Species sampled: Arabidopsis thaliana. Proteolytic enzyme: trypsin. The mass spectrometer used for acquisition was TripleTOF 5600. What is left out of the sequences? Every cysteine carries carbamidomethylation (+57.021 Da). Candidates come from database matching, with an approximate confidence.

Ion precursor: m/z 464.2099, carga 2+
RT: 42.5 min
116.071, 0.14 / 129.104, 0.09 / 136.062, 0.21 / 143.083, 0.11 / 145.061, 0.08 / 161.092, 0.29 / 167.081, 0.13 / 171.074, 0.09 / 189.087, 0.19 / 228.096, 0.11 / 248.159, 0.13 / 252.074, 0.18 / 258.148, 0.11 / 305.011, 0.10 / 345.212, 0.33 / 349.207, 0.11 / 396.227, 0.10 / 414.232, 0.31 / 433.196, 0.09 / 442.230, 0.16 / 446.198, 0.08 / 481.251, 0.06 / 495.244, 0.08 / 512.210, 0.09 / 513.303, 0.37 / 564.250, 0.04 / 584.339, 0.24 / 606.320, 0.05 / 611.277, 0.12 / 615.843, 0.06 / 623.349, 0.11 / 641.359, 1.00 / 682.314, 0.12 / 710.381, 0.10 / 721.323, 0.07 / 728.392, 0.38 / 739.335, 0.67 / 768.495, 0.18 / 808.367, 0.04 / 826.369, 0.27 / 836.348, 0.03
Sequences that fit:
1) TSGAVS[+79.9663]PTK [confident, 99%]
PTMs: phosphorylation on S6
Formula: C35H63N10O17P
Cleavages seen: 7 of 8
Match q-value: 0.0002
Source protein: (thale cress) hypothetical protein (At1g16520, A0A178W1A5)
Protein's organism: Arabidopsis thaliana
Observed mass: 926.405 Da
What each peak is:
  248.159 y2
  345.212 y3
  512.210 y4
  611.277 y5
  682.314 y6
  739.335 y7
  826.369 y8
  189.087 b2
  414.232 y4-H3PO4
  513.303 y5-H3PO4
  584.339 y6-H3PO4
  641.359 y7-H3PO4
  721.323 y7-H2O
  728.392 y8-H3PO4
  171.074 b2-H2O
  228.096 b3-H2O
  161.092 a2
  145.061 internal SG